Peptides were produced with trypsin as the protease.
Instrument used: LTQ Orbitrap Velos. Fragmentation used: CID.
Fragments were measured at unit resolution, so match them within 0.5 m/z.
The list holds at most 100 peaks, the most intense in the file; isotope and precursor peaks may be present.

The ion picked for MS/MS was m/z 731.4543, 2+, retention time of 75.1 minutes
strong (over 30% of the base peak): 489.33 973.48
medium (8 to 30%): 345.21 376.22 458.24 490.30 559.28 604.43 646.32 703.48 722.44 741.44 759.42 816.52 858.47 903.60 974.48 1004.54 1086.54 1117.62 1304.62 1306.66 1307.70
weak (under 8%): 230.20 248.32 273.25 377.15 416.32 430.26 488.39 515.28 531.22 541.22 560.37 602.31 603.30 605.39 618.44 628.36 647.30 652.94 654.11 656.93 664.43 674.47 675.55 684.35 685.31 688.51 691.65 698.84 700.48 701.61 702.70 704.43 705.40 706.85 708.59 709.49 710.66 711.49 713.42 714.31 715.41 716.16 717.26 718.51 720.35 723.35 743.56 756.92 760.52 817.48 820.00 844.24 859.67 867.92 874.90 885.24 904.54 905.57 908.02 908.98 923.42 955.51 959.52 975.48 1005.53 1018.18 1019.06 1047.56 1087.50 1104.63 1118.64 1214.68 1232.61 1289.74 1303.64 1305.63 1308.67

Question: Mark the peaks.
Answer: 376.22 (y1+) | 489.33 (y2+) | 604.43 (y3+) | 703.48 (y4+) | 816.52 (y5+) | 903.60 (y6+) | 1004.54 (y7+) | 1117.62 (y8+) | 345.21 (b1+) | 458.24 (b2+) | 559.28 (b3+) | 646.32 (b4+) | 759.42 (b5+) | 858.47 (b6+) | 973.48 (b7+) | 1086.54 (b8+) | 628.36 (b4-H2O+) | 741.44 (b5-H2O+) | 430.26 (a2+) | 722.44 (parent-H2O++) | 377.15 (y1+ iso1) | 490.30 (y2+ iso1) | 560.37 (b3+ iso1) | 605.39 (y3+ iso1) | 647.30 (b4+ iso1) | 704.43 (y4+ iso1) | 760.52 (b5+ iso1) | 817.48 (y5+ iso1) | 904.54 (y6+ iso1) | 974.48 (b7+ iso1) | 1005.53 (y7+ iso1) | 1087.50 (b8+ iso1) | 1118.64 (y8+ iso1)

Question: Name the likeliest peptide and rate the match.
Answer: [TMT6plex]-DLTSIVDIK[TMT6plex] (99%)